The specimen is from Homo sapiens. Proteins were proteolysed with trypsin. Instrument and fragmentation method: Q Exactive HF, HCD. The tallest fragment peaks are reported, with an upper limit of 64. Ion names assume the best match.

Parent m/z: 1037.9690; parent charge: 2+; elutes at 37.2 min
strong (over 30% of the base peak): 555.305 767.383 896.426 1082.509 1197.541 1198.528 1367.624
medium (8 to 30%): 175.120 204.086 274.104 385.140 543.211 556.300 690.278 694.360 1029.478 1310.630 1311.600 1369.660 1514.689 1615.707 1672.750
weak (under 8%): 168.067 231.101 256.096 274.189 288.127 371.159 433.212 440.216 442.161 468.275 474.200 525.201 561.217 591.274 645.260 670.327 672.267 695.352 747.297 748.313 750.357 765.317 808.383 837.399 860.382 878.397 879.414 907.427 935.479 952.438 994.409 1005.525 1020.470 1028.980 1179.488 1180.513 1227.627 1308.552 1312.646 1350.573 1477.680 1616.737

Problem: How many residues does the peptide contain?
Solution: It has 19 residues.

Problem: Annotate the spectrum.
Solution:
175.12,y1 +R
274.19,y2 +V
468.28,y4 +GH
555.31,y5 +S
670.33,y6 +D
767.38,y7 +P
896.43,y8 +E
1082.51,y9 +W
1197.54,y10 +D
1310.63,y11 +L
1367.62,y12 +G
1514.69,y13 +F
808.38,y14^2 +T
1672.75,y15 +G
274.10,b3 +GDT
561.22,b6 +EGT
765.32,b8 +FG
878.40,b9 +L
1179.49,b11 +DW
1308.55,b12 +E
750.36,y7-17
879.41,y8-17
1180.51,y10-17
256.10,b3-18
385.14,b4-18
442.16,b5-18
543.21,b6-18
690.28,b7-18
747.30,b8-18
860.38,b9-18
231.10,internal TE
433.21,internal FGLD

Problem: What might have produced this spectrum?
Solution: GDTEGTFGLDWEPDSGHVR
Chance of being right: 99%

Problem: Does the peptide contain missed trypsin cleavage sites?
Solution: There are none.